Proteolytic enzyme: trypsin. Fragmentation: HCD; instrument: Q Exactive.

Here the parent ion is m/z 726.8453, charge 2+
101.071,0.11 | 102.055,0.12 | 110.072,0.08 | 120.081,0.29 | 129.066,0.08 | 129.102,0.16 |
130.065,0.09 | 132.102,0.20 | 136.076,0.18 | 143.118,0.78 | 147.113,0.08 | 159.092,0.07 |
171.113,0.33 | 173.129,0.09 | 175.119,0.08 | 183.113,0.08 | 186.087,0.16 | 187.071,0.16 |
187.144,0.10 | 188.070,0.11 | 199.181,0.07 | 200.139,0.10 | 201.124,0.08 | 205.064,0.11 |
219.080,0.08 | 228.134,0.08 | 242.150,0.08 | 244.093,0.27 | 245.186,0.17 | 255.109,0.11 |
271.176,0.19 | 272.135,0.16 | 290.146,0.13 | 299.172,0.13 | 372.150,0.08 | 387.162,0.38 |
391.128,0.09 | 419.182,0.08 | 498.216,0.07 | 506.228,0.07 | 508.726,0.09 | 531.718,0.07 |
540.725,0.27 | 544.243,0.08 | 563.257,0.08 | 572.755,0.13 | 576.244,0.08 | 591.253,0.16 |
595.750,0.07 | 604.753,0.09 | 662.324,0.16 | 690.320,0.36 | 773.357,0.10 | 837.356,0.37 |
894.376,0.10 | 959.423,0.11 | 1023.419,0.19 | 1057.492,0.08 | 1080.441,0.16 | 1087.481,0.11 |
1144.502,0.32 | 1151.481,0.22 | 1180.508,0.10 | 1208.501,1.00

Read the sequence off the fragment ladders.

The precursor at m/z 726.8453 with charge 2+ has a neutral mass of 1451.676 Da.

In the b series, reading runs from the N-terminus and begins at a proton (1.007):
b2 272.135: +271.128 = a gap that could be D + R
b3 387.162: +115.027 = D
b5 591.253: +204.091 = a gap that could be F + G
b6 690.320: +99.067 = V
b7 837.356: +147.036 = M(+15.99)
b8 894.376: +57.020 = G
b9 1023.419: +129.043 = E
b10 1080.441: +57.022 = G
b11 1151.481: +71.040 = A
b12 1208.501: +57.020 = G
Subtract the last b ion from the whole peptide (MH+, less water): 226.17 = possibly L/I + L/I

Partial sequence: [gap 271.128]D[gap 204.091]VM[Oxidation]GEGAG[gap 226.17].

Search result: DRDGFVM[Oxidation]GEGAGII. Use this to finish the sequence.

DR accounts for the 271.128 gap (calc. 271.128).
GF accounts for the 204.091 gap (calc. 204.090).
II accounts for the 226.17 gap (calc. 226.168).
Calculated mass 1451.671 Da; observed 1451.676 Da.

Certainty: 0.99
Fragment matches:
132.102: y1
245.186: y2
272.135: b2
387.162: b3
591.253: b5
690.320: b6
837.356: b7
419.182: b7(2+)
894.376: b8
1023.419: b9
1080.441: b10
540.725: b10(2+)
1151.481: b11
576.244: b11(2+)
1208.501: b12
604.753: b12(2+)
255.109: b2-NH3
773.357: b7-CH4SO
959.423: b9-CH4SO
531.718: b10-H2O(2+)
1087.481: b11-CH4SO
1144.502: b12-CH4SO
595.750: b12-H2O(2+)
563.257: a5
662.324: a6
1180.508: a12
101.071: int. GA-CO
129.066: int. GA
143.118: int. GI-CO
171.113: int. GI
186.087: int. GAG
187.071: int. GE
205.064: int. M[Oxidation]G
242.150: int. AGI
244.093: int. GEG
299.172: int. GAGI
391.128: int. M[Oxidation]GEG
102.055: imm E
120.081: imm F